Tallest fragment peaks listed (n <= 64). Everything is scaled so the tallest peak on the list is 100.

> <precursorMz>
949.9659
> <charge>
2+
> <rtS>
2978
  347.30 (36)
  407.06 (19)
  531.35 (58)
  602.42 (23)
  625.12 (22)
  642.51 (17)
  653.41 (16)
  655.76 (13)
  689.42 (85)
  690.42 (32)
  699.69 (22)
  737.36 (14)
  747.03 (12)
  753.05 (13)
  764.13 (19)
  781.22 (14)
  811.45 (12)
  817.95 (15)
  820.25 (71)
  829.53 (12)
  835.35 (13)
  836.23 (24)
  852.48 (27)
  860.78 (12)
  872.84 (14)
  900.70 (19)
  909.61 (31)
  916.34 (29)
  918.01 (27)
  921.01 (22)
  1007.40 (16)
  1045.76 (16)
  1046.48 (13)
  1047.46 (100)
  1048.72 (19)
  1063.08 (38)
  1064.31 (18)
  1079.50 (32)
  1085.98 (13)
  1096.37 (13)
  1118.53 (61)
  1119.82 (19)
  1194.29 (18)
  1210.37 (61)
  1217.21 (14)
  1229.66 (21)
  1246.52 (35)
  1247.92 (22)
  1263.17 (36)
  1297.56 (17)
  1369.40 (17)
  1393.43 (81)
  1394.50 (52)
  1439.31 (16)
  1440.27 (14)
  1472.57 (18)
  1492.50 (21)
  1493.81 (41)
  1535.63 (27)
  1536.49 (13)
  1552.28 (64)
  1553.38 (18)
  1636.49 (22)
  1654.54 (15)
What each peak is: 347.30 = y3 +TAR, 531.35 = y5 +AL, 602.42 = y6 +A, 689.42 = y7 +S, 820.25 = y8 +M, 1047.46 = y10 +LN, 1118.53 = y11 +A, 1246.52 = y12 +Q, 1393.43 = y13 +M[+15.9949], 1492.50 = y14 +V, 747.03 = y14(2+), 811.45 = y15(2+) +E, 407.06 = b3 +YNE, 653.41 = b5 +VM[+15.9949], 781.22 = b6 +Q, 852.48 = b7 +A, 1079.50 = b9 +LN, 1210.37 = b10 +M, 1297.56 = b11 +S, 916.34 = y9-H2O, 1229.66 = y12-NH3, 764.13 = b6-NH3, 835.35 = b7-NH3, 1535.63 = b14-NH3, 625.12 = a5, 690.42 = y7 isotope, 1394.50 = y13 isotope, 1536.49 = b14-NH3 isotope
Candidates:
1. YNEVM[+15.9949]QALNMSAALTAR (0.99)
Modifications: oxidation on M5; Calculated mass: 1897.9026 Da; Precursor error: +7.7 ppm; Explained intensity: 58%; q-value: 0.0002; Protein match: Ryanodine receptor 2 (Ryr2, E9Q401); Position in protein: 1943-1959; Protein's organism: Mus musculus; Neutral mass: 1897.917 Da

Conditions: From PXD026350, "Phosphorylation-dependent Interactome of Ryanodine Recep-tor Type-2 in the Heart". Organism(s): Mus musculus. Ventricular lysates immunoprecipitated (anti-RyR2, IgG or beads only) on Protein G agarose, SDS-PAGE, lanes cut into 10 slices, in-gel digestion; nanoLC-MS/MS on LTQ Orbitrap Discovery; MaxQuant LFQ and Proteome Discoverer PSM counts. Recorded for this sample: material: heart ventricle lysate. Protein cleavage by trypsin. Note that the data were acquired on LTQ Orbitrap Discovery with CID fragmentation. The fragment scans are low resolution (about ±0.5 m/z).